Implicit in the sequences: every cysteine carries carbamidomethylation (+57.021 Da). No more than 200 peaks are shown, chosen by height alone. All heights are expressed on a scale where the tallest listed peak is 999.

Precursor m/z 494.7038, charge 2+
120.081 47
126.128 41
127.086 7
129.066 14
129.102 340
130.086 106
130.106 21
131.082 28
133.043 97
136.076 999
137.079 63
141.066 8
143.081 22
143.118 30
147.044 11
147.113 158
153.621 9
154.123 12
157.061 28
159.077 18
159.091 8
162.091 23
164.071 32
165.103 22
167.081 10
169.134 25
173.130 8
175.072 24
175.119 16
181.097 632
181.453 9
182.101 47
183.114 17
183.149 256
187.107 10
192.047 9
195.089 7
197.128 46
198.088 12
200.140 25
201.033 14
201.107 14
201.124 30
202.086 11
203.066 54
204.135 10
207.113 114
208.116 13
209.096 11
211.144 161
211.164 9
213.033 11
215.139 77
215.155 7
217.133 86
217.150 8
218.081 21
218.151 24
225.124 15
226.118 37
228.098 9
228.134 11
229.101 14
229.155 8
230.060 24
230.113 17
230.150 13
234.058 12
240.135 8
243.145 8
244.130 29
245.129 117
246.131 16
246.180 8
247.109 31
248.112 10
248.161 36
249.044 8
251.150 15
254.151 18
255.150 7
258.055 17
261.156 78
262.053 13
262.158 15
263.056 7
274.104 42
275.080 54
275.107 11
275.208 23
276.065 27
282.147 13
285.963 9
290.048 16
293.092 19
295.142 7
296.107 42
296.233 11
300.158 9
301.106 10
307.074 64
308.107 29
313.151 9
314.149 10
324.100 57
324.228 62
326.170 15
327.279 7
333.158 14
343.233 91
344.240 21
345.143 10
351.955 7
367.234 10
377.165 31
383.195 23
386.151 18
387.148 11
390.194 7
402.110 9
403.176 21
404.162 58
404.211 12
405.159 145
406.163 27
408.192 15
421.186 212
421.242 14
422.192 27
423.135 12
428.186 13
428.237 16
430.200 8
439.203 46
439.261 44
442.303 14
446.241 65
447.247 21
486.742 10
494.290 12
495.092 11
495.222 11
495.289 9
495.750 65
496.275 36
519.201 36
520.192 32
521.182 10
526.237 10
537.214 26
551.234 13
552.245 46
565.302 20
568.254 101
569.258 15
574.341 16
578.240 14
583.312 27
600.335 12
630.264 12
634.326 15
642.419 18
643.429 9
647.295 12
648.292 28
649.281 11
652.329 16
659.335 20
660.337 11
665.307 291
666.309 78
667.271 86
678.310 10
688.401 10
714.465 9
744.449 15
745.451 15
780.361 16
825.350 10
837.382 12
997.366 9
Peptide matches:
1) YCPFCNK	secure
PTMs: only the fixed ones
Elemental formula: C43H61N11O12S2
Backbone bonds with an ion: 5 of 6
Observed mass: 987.393 Da
Order not shown by the fragments: Y1-C2
Fragment annotation: imm. F at 120.081, y1-H2O at 129.102, y1-NH3 at 130.086, y1-H2O 13C at 130.106, imm. C(cam) at 133.043, imm. Y at 136.076, imm. Y 13C at 137.079, y1 at 147.113, y2-H2O at 243.145, y2-NH3 at 244.130, y2 at 261.156, y2 13C at 262.158, a2 at 296.107, b2 at 324.100, y5²⁺ at 333.158, y3-H2O at 403.176, y3-NH3 at 404.162, internal-CPF at 405.159, internal-CPF 13C at 406.163, y3 at 421.186, y3 13C at 422.192, internal-PFCN at 519.201, y4 at 568.254, y4 13C at 569.258, y5 at 665.307, y5 13C at 666.309

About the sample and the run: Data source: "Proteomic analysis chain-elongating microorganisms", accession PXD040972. Experimental condition: organism: Clostridium kluyveri-dominated enrichment culture; material: cell pellet; medium: mineral medium. Proteolysis: trypsin. Mass spectrometer: Q Exactive. Fragmentation method: HCD.